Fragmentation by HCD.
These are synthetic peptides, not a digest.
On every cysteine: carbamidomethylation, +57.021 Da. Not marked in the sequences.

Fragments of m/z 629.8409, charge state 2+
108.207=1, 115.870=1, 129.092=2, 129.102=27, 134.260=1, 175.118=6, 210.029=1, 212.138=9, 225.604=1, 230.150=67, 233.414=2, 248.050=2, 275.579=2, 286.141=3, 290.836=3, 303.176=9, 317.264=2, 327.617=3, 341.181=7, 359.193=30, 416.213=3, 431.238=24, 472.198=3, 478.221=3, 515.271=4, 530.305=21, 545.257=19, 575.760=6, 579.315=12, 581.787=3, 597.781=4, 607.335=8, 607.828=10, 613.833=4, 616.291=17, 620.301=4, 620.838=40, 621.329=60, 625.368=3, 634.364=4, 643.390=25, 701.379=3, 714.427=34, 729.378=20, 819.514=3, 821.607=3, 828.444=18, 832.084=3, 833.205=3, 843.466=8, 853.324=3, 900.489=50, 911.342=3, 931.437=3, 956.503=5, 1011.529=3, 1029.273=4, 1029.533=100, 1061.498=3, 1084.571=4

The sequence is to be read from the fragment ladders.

Neutral mass 1257.667 Da (precursor m/z 629.8409, 2+).

y series, read from the C-terminus, starting from water plus a proton (19.018):
y1 175.118: +156.100 = R
y2 303.176: +128.058 = Q
y3 431.238: +128.062 = Q
y4 530.305: +99.067 = V
y5 643.390: +113.085 = L/I
y6 714.427: +71.037 = A
y7 843.466: +129.039 = E
y8 900.489: +57.023 = G
y9 1029.533: +129.044 = E
Spacing between the final y ion and MH+: 229.14 = a gap consistent with K + T

Stepping through the b ions from the N-terminus, beginning from a proton (1.007):
b2 230.150: +229.143 = a gap consistent with K + T
b3 359.193: +129.043 = E
b4 416.213: +57.020 = G
b5 545.257: +129.044 = E
b6 616.291: +71.034 = A
b7 729.378: +113.087 = L/I
b8 828.444: +99.066 = V
b9 956.503: +128.059 = Q
b10 1084.571: +128.068 = Q
How far from the last b ion to MH+ minus water? 156.09 = R

From these steps alone: <229.143>EGEALVQQR. Each L may be isoleucine.

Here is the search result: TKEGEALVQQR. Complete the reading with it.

Gap 229.143 -> TK (229.143)
Peptide mass: 1257.668 Da (calculated).

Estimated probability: 99%
Identified fragments:
y1 175.118
b2-18 212.138
b2 230.150
y2 303.176
b3-18 341.181
b3 359.193
b4 416.213
y3 431.238
y9^2 515.271
y4 530.305
b5 545.257
y10^2 579.315
b6 616.291
precursor-18^2 620.838
precursor-17^2 621.329
y5 643.390
a7 701.379
y6 714.427
b7 729.378
b8 828.444
y7 843.466
y8 900.489
b9 956.503
y9-18 1011.529
y9 1029.533
b10 1084.571